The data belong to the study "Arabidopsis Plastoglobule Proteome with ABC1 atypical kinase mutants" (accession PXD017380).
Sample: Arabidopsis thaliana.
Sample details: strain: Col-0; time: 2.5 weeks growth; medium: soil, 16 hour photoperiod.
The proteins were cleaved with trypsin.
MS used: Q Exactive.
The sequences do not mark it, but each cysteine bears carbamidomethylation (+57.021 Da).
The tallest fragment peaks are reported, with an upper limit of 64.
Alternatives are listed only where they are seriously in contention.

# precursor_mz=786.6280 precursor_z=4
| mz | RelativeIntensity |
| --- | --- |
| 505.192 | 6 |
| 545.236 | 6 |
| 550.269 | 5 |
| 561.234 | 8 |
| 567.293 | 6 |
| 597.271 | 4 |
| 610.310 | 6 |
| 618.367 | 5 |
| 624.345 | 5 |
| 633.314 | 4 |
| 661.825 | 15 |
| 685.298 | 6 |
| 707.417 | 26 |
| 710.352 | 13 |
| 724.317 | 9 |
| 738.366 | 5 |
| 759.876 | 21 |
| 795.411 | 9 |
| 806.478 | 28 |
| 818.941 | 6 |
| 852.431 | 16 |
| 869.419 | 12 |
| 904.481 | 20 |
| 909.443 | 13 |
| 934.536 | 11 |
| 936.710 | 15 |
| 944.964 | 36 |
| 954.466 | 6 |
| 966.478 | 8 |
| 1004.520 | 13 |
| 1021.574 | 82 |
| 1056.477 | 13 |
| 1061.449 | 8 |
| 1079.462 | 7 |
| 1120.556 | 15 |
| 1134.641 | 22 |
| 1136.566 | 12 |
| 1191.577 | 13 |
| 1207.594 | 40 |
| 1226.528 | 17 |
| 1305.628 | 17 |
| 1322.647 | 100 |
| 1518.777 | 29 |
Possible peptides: {"GPIENLFDHLADPVANNAWSYATNFVPGN": "very likely, 90%"}
Mods: none
Elemental formula: C143H203N37O44
Calculated monoisotopic mass: 3142.4785 Da
Matched intensity: 48%
Order taken from the database: G1-L6, F7-L10, W19-N29
Peak identities: 624.345 is b6 | 1136.566 is b10 | 1207.594 is b11 +A | 1322.647 is b12 +D | 661.825 is b12^2 | 710.352 is b13^2 +P | 1518.777 is b14 +V | 759.876 is b14^2 | 795.411 is b15^2 +A | 852.431 is b16^2 +N | 909.443 is b17^2 +N | 944.964 is b18^2 +A | 869.419 is b8-NH3 | 1305.628 is b12-NH3 | 567.293 is int(PVANNA)